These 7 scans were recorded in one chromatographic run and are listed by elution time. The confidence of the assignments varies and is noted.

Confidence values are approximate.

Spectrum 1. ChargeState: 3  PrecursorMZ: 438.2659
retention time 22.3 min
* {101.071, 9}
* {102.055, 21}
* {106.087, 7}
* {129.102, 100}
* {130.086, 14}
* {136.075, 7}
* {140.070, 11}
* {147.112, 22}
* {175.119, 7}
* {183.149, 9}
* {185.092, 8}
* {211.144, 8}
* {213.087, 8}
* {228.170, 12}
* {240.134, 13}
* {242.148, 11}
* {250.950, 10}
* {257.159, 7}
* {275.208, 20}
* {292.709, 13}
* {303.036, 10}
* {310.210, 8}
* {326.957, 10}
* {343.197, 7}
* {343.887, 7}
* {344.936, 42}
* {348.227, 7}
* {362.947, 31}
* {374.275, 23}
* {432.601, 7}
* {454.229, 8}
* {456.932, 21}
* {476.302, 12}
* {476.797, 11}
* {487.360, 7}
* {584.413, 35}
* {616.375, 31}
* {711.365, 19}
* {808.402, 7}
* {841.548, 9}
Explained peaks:
| m/z | ion |
|---|---|
| 147.11 | y1 +K |
| 275.21 | y2 +K |
| 374.28 | y3 +V |
| 487.36 | y4 +L |
| 584.41 | y5 +P |
| 292.71 | y5 2+ |
| 841.55 | y7 +KE |
| 129.10 | y1-H2O |
| 130.09 | y1-NH3 |
| 348.23 | y6-H2O 2+ |
| 476.30 | y8-H2O 2+ |
| 476.80 | y8-NH3 2+ |
| 213.09 | b2-H2O |
| 454.23 | b4-H2O |
| 711.37 | b6-H2O |
| 102.06 | a1 |
| 310.21 | internal PLV |
| 343.20 | internal TLQ |
| 101.07 | imm. Q |
Putative IDs:
1. ETLQKEPLVKK (secure, 99%)
Modifications: none | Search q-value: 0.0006 | Protein match: Glycerol-3-phosphate dehydrogenase (BATR1942_02250, A0ABM5LUL1) | Order not fixed by the main ion series: E1-Q4, K5-E6

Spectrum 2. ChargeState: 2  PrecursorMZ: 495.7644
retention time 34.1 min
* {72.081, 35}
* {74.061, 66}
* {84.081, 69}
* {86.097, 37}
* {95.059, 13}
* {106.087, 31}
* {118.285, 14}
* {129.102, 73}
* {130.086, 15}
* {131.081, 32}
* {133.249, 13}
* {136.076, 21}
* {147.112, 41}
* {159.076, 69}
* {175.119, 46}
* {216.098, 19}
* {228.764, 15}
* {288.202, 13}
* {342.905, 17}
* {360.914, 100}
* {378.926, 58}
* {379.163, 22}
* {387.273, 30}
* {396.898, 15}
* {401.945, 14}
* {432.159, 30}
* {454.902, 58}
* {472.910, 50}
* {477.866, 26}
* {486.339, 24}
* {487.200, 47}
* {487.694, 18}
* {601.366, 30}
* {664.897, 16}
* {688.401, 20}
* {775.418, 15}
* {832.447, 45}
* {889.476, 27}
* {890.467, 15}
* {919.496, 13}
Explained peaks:
| m/z | ion |
|---|---|
| 175.12 | y1 +R |
| 288.20 | y2 +I |
| 387.27 | y3 +V |
| 486.34 | y4 +V |
| 601.37 | y5 +D |
| 688.40 | y6 +S |
| 832.45 | y8 +GS |
| 889.48 | y9 +G |
| 159.08 | b2 +TG |
| 216.10 | b3 +G |
| 74.06 | a1 |
| 131.08 | a2 |
| 72.08 | imm. V |
| 86.10 | imm. L/I |
Putative IDs:
1. TGGSSDVVIR (secure, 99%)
Modifications: none | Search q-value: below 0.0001 | Protein match: Spore germination receptor subunit (BATR1942_20530, A0ABM5M4D5) | Order not fixed by the main ion series: none

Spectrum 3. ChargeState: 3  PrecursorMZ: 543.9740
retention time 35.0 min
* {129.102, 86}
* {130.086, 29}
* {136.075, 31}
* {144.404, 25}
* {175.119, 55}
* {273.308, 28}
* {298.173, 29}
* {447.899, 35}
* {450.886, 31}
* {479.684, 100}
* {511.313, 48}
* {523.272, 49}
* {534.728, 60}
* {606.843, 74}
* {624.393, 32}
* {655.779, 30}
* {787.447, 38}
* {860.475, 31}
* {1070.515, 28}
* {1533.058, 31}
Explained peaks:
| m/z | ion |
|---|---|
| 175.12 | y1 +R |
| 511.31 | y4 +AHK |
| 624.39 | y5 +L |
| 787.45 | y6 +Y |
| 606.84 | y10 2+ |
| 298.17 | internal PLS |
| 136.08 | imm. Y |
Putative IDs:
1. TSKTPLSQYLAHKR (probable, 90%)
Modifications: none | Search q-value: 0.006 | Protein match: Putative pyruvate, phosphate dikinase regulatory protein (BATR1942_10925, A0ABM5LYZ4) | Order not fixed by the main ion series: T1-T4, P5-Q8, A11-K13

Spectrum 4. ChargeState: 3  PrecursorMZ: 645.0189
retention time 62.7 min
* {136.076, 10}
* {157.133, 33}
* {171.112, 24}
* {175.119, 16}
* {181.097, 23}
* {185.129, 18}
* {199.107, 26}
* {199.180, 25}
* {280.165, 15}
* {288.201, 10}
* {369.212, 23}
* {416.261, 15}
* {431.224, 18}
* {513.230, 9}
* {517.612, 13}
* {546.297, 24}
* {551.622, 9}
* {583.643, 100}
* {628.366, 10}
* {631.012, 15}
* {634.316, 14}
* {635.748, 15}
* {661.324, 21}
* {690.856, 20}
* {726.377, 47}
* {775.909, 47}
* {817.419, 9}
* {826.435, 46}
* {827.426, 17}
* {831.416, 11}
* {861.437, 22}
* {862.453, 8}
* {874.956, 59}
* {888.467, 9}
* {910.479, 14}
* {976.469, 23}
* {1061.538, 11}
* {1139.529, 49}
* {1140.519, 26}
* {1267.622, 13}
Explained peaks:
| m/z | ion |
|---|---|
| 175.12 | y1 +R |
| 546.30 | y4 +NKE |
| 661.32 | y5 +D |
| 861.44 | y7 +SL |
| 431.22 | y7 2+ |
| 976.47 | y8 +D |
| 1139.53 | y9 +Y |
| 1267.62 | y10 +K |
| 634.32 | y10 2+ |
| 690.86 | y11 2+ +L |
| 726.38 | y12 2+ +A |
| 775.91 | y13 2+ +V |
| 826.44 | y14 2+ +T |
| 874.96 | y15 2+ +P |
| 583.64 | y15 3+ |
| 910.48 | y16 2+ +A |
| 185.13 | b2 +IA |
| 157.13 | a2 |
| 171.11 | internal VA |
| 181.10 | internal PT-H2O |
| 199.11 | internal PT |
| 369.21 | internal APTV |
| 136.08 | imm. Y |
Putative IDs:
1. IAPTVALKYDSLDNKER (secure, 99%)
Modifications: none | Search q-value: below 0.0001 | Protein match: Ferrichrome ABC transporter ferrichrome-binding lipoprotein (BATR1942_14595, A0ABM5M103) | Order not fixed by the main ion series: S11-L12, N14-E16

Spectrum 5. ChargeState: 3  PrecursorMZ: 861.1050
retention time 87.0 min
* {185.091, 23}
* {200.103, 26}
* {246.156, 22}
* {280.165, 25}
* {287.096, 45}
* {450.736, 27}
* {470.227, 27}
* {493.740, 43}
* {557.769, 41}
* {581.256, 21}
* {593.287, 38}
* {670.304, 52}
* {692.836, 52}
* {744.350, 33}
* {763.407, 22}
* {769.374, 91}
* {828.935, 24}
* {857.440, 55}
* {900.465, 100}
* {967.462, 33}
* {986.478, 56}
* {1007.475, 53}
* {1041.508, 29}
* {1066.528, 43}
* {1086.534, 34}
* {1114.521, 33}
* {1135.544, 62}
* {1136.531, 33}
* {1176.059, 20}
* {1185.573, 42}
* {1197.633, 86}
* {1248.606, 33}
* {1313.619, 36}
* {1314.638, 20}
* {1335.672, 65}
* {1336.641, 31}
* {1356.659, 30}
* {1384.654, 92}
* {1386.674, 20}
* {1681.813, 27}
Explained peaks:
| m/z | ion |
|---|---|
| 900.47 | y8 |
| 450.74 | y8 2+ |
| 1197.63 | y11 +PSI |
| 744.35 | b6 |
| 857.44 | b7 +L |
| 986.48 | b8 +E |
| 493.74 | b8 2+ |
| 1114.52 | b9 +Q |
| 557.77 | b9 2+ |
| 1185.57 | b10 +A |
| 593.29 | b10 2+ |
| 1313.62 | b11 +Q |
| 1384.65 | b12 +A |
| 692.84 | b12 2+ |
| 1681.81 | b15 +PSI |
| 1176.06 | b21 2+ |
| 1086.53 | a9 |
| 185.09 | internal PS |
| 200.10 | internal QA |
| 670.30 | internal PEDKEA |
Putative IDs:
1. LREESELEQAQAPSIPEDKEAVL (probable, 90%)
Modifications: none | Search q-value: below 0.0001 | Protein match: Permease IIC component (BATR1942_17245, A0ABM5M2N8) | Order not fixed by the main ion series: L1-E6, P13-I15, P16-A21, V22-L23

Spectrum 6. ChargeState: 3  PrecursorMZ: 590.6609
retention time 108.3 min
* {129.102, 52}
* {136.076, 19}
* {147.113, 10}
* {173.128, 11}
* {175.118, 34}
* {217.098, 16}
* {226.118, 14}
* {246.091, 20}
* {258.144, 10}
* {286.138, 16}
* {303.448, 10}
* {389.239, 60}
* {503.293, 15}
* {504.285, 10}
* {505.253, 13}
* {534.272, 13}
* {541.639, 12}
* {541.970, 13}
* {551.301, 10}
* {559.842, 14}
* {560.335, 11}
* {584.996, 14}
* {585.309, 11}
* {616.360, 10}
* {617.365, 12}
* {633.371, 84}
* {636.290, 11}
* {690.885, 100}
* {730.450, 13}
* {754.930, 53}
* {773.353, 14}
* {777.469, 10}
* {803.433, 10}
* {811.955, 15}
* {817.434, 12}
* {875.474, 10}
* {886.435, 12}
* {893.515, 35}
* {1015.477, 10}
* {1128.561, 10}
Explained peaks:
| m/z | ion |
|---|---|
| 175.12 | y1 +R |
| 551.30 | y4 +GYR |
| 777.47 | y6 +LI |
| 389.24 | y6 2+ |
| 503.29 | y8 2+ +ID |
| 559.84 | y9 2+ +L |
| 633.37 | y10 2+ +F |
| 690.89 | y11 2+ +D |
| 754.93 | y12 2+ +K |
| 811.96 | y13 2+ +N |
| 541.64 | y13 3+ |
| 534.27 | y4-NH3 |
| 875.47 | y7-NH3 |
| 803.43 | y13-NH3 2+ |
| 136.08 | imm. Y |
| 541.97 | y13 3+ isotope |
Putative IDs:
1. FNKDFLIDLIGYRR (secure, 99%)
Modifications: none | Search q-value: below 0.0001 | Protein match: 2-oxoglutarate dehydrogenase E1 component (sucA, A0ABM5LXN8) | Order not fixed by the main ion series: I7-D8, G11-R13
Likely also present: MNIGQVLELHMGMAAR (3+), giving b2 246.09, y5 505.25, y6 636.29, y7 773.35, y8 886.44, y9 1015.48, y10 1128.56

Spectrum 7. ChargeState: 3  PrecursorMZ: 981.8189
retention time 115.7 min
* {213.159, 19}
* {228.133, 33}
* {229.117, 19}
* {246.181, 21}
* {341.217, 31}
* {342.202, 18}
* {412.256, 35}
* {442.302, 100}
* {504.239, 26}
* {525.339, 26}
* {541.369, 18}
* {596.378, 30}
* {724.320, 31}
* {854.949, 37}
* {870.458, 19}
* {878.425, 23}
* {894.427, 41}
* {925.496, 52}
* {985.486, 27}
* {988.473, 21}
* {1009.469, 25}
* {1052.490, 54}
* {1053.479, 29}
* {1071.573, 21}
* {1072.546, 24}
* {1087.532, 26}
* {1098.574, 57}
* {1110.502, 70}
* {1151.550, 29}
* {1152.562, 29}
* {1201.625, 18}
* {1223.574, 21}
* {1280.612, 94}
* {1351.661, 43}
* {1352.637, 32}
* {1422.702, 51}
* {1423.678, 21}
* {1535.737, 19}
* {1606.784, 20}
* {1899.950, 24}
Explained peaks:
| m/z | ion |
|---|---|
| 1052.49 | y9 |
| 1151.55 | y10 +V |
| 1280.61 | y11 +E |
| 213.16 | b2 +LV |
| 342.20 | b3 +E |
| 1087.53 | b10 |
| 1152.56 | y10 isotope |
Putative IDs:
1. LVEVQQTSAMLTTFNEVDM(ox)TAVMNVR (outside chance, 35%)
2. LVEVQQTSAMLTTFNEVDMTAVM(ox)NVR (outside chance, 25%)
3. something else (uncertain, 40%)

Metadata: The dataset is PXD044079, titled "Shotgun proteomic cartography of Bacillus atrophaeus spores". Organism of origin: Bacillus atrophaeus ATCC 9372. Conditions of this sample: strain: ATCC 9372; material: spores; extract: SDS-PAGE single band, trypsin digest. For digestion, trypsin was used. Instrument = Q Exactive HF.